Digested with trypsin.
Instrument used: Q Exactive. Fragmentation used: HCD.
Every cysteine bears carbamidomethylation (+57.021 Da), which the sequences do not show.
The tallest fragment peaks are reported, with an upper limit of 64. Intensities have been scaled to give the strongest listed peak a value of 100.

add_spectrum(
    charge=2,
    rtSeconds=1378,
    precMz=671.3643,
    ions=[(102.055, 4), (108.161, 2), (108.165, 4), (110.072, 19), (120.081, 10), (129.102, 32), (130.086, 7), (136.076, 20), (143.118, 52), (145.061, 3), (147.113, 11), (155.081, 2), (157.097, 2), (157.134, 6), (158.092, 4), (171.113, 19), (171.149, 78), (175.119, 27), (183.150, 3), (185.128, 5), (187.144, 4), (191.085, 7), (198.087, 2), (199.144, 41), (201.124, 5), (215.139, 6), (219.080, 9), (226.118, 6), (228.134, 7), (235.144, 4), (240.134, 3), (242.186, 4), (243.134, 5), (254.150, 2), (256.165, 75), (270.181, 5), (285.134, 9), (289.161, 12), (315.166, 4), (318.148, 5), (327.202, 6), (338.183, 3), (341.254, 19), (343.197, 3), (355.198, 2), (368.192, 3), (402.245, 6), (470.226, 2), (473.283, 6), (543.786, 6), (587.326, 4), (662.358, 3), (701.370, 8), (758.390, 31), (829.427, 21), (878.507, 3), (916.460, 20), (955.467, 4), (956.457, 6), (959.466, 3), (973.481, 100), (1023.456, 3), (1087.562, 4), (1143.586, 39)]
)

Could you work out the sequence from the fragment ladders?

The precursor, m/z 671.3643 with charge state 2+, has neutral mass 1340.714 Da.

y ladder, read from the C-terminal end, beginning with water plus a proton (19.018):
y1 175.119: +156.101 = R
y2 289.161: +114.042 = N
y3 402.245: +113.084 = L/I
y4 473.283: +71.038 = A
y5 587.326: +114.043 = N
y6 701.370: +114.044 = N
y7 758.390: +57.020 = G
y8 829.427: +71.037 = A
y9 916.460: +87.033 = S
y10 973.481: +57.021 = G
y12 1143.586: +170.105 = a mass that would fit A + V, or G + L/I
What is left from the last y ion to MH+: 198.14 = tentatively V + V

The b-ion series, read from the N-terminus, with a start of 1.007 (one proton):
b2 199.144: +198.137 = tentatively V + V
b3 256.165: +57.021 = G

b 256.165 plus y 973.481 differs from the neutral mass plus two protons by 113.08 = L/I

What the steps support is (198.137 Da)GLGSAGNNALNR; they leave the rest open. L = Leu or Ile.

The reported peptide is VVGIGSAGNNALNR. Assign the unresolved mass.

198.137: VV, 198.137 by calculation
Whole peptide: calculated 1340.716 Da, measured 1340.714.

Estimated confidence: firm, 99%
Peak labels:
175.12,y1 +R
289.16,y2 +N
402.25,y3 +L
473.28,y4 +A
587.33,y5 +N
701.37,y6 +N
758.39,y7 +G
829.43,y8 +A
916.46,y9 +S
973.48,y10 +G
543.79,y11^2 +I
1143.59,y12 +G
199.14,b2 +VV
256.17,b3 +G
158.09,y1-17
955.47,y10-18
956.46,y10-17
171.15,a2
662.36,parent-18^2
129.10,VG-28 internal
143.12,GI-28 internal
145.06,GS internal
157.10,VG internal
157.13,AL-28 internal
171.11,GI internal
185.13,AL internal
228.13,LN internal
270.18,VGI internal
315.17,GIGS internal
327.20,VGIG internal